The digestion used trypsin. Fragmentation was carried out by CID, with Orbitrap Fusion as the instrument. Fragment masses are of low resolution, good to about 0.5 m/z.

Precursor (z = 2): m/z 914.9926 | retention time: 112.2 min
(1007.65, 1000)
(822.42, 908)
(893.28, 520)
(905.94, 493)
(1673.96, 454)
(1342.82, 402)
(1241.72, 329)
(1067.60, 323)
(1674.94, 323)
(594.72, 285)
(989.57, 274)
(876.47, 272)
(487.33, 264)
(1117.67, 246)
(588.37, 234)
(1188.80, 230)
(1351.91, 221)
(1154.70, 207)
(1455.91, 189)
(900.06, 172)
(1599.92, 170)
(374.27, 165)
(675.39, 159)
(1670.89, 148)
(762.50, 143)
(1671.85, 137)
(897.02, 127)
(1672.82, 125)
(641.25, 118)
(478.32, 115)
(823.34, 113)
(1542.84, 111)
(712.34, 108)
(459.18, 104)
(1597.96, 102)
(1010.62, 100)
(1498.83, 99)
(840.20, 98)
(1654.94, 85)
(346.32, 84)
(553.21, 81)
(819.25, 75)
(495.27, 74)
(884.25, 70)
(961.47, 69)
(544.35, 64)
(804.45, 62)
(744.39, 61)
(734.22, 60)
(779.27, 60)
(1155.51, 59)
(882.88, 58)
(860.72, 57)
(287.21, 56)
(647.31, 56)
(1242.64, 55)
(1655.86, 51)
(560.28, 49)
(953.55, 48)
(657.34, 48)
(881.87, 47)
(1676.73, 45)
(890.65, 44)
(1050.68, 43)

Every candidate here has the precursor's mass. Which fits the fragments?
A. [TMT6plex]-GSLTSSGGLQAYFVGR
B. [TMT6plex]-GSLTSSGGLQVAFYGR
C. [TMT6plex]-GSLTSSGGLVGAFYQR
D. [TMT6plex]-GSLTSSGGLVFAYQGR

Which one? A, [TMT6plex]-GSLTSSGGLQAYFVGR. Matches among the b and y ions: 27 for A, 22 for B, 19 for C and 21 for D.

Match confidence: confident, 99%
Fragment ions: y7-18 at 822.42, parent-18^2+ at 905.94, y13 at 1342.82, y12 at 1241.72, y10 at 1067.60, b9 at 989.57, b8 at 876.47, b3 at 487.33, b10 at 1117.67, b4 at 588.37, b11 at 1188.80, b12 at 1351.91, y11 at 1154.70, y14 at 1455.91, b2 at 374.27, b5 at 675.39, b6 at 762.50, y5 at 641.25, y4 at 478.32, y7-18 iso1 at 823.34, y15 at 1542.84, y6 at 712.34, b14 at 1597.96, y9 at 1010.62, b13 at 1498.83, b15 at 1654.94, a2 at 346.32, b6-18 at 744.39, y11 iso1 at 1155.51, b1 at 287.21, a5 at 647.31, y12 iso1 at 1242.64, b15 iso1 at 1655.86, a4 at 560.28, y8 at 953.55, b5-18 at 657.34, y10-17 at 1050.68